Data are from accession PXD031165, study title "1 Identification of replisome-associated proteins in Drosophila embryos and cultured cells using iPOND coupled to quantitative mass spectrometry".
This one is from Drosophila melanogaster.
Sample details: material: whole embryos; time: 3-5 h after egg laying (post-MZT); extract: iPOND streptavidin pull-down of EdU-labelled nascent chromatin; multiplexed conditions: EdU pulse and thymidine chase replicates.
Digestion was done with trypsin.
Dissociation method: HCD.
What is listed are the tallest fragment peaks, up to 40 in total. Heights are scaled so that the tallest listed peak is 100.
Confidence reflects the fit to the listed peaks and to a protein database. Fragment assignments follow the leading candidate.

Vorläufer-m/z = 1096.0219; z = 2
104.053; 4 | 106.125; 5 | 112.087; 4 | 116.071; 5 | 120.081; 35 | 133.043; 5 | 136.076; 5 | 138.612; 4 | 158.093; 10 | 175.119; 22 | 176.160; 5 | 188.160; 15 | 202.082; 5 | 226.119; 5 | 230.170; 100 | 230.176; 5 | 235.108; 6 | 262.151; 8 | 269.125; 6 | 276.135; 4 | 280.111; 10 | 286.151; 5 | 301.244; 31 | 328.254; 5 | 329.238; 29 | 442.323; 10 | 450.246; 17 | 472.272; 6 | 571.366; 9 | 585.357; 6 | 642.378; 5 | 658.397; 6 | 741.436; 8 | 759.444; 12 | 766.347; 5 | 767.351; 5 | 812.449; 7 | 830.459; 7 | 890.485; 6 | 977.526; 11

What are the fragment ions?
175.119,y1
450.246,y3
766.347,y6
329.238,b1
442.323,b2
571.366,b3
658.397,b4
759.444,b5
890.485,b6
158.093,y1-NH3
286.151,y2-NH3
741.436,b5-H2O
301.244,a1
202.082,int NS
276.135,int FQ
104.053,M immonium
112.087,R-NH3 immonium
120.081,F immonium
133.043,C(cam) immonium
230.170,intact tag

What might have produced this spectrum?
[+229.1629]-VLESTMIC[+57.0215]FDNSDFQR, probability 99%

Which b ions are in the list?
b1, b2, b3, b4, b5 and b6.

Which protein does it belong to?
26S proteasome non-ATPase regulatory subunit 4 (Rpn10, P55035), residues 2 to 17.